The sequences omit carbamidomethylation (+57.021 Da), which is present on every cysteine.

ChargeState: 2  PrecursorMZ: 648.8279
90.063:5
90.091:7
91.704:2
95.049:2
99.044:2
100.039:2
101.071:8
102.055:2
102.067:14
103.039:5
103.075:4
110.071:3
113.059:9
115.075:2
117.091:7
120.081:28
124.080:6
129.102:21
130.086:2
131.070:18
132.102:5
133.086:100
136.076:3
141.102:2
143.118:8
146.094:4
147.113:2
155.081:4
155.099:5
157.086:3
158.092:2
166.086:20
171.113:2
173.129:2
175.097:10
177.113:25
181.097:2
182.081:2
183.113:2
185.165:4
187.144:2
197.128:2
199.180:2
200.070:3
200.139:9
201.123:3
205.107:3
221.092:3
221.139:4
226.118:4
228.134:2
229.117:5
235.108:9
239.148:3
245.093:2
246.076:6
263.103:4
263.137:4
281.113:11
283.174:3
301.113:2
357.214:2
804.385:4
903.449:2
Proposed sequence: KFDLGQDVIDF
Probability correct: 75%
Observed mass: 1295.641 Da
Assigned peaks: immonium Q (101.071), immonium F (120.081), y1 (166.086), y2-H2O (263.103), y2 (281.113), b7 (804.385), b8 (903.449)

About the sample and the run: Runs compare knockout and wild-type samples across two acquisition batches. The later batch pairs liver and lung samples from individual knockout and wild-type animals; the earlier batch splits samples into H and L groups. Proteolytic enzyme: trypsin. The method of fragmentation was HCD.